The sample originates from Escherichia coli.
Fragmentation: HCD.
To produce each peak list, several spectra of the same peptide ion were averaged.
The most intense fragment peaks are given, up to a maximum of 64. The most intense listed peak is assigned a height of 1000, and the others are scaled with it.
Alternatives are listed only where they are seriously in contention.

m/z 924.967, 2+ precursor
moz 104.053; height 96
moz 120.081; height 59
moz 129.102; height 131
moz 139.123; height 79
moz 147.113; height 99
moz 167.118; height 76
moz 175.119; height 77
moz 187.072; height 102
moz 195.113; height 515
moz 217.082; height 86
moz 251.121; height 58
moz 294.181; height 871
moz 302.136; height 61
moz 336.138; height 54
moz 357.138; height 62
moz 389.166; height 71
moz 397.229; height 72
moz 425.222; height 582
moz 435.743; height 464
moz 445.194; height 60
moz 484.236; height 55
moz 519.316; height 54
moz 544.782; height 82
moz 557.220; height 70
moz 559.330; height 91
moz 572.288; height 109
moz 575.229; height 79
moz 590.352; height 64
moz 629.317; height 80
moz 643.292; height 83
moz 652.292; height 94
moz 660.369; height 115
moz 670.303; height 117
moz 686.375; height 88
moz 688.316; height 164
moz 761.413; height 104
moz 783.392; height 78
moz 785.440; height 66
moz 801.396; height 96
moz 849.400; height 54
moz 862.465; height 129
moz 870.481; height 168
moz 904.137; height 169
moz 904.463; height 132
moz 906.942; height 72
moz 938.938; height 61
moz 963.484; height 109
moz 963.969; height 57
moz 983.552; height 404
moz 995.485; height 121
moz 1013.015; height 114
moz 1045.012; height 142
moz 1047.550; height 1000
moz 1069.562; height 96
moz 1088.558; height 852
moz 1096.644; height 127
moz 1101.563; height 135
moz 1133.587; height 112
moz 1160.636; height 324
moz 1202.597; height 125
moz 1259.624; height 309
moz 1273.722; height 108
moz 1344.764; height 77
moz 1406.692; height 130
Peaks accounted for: 147.113 y1 +K, 519.316 y5, 590.352 y6 +A, 187.072 b2 +GE, 575.229 b6, 688.316 b7 +L, 801.396 b8 +L, 129.102 y1-H2O, 357.138 b4-H2O, 557.220 b6-H2O, 670.303 b7-H2O, 783.392 b8-H2O, 104.053 imm M
Proposed sequence: GESTEALLPN(deam)M(ox)VATSLAK, probability 90%
Modified residues: deamidation on N10 and oxidation on M11; Molecular formula: C78H133N19O30S; Monoisotopic mass: 1847.9186 Da; Intensity explained: 12%; Cleavages seen: 7 of 17; Species: Escherichia coli; Residues the ladder does not order: G1-E2, S3-A6, P9-V12, T14-A17